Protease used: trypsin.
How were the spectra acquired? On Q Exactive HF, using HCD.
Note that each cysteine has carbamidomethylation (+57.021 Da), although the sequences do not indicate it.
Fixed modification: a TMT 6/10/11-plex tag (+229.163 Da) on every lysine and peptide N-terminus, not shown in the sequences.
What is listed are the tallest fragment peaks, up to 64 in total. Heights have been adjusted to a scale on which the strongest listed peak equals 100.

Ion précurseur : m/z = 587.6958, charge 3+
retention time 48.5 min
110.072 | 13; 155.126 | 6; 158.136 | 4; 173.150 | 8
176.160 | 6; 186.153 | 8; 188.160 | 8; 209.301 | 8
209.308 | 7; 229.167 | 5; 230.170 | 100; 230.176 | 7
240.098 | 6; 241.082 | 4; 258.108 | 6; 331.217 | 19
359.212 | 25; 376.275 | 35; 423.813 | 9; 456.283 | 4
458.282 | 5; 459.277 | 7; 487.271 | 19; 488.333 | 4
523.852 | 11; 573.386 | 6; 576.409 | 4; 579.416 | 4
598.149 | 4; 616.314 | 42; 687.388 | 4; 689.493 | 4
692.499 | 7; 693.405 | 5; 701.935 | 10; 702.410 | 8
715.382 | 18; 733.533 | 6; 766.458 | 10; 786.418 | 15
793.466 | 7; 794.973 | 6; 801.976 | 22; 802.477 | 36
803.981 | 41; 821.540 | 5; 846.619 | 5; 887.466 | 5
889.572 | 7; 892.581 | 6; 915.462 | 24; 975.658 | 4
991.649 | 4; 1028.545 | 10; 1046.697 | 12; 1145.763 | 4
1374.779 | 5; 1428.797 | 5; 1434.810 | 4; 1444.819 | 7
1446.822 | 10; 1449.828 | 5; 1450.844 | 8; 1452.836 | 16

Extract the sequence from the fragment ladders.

Neutral mass 1760.066 Da (precursor m/z 587.6958, 3+).

The y-ion series, read from the C-terminus, with a start of 19.018 (water plus a proton):
y1 376.275: +357.257 = K(+229.16)
y2 733.533: +357.258 = K(+229.16)
y3 846.619: +113.086 = L/I
y4 975.658: +129.039 = E
y5 1046.697: +71.039 = A
y6 1145.763: +99.066 = V
Subtract the last y ion from the whole peptide (MH+): 615.31 = an open gap

Here is the b series, read from the N-terminus and starting from a proton (1.007):
b1 359.212: +358.205 = E with the terminal +229.16
b2 487.271: +128.059 = Q
b3 616.314: +129.043 = E
b4 715.382: +99.068 = V
b5 786.418: +71.036 = A
b6 915.462: +129.044 = E
b7 1028.545: +113.083 = L/I
The last b ion falls 714.52 short of MH+ minus water, which corresponds to maybe K(+229.16) + K(+229.16)

We match the spectrum to EQEVAELKK, calculated mass 1760.065 Da. The ladders do not distinguish L from I.

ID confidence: very strong
Peak assignments: {"230.170": "intact tag", "331.217": "a1", "359.212": "b1", "376.275": "y1", "423.813": "y3^2", "459.277": "a2", "487.271": "b2", "488.333": "y4^2", "523.852": "y5^2", "573.386": "y6^2", "616.314": "b3", "687.388": "a4", "693.405": "b8^2", "701.935": "y8^2", "715.382": "b4", "733.533": "y2", "786.418": "b5", "846.619": "y3", "887.466": "a6", "915.462": "b6", "975.658": "y4", "1028.545": "b7", "1046.697": "y5", "1145.763": "y6"}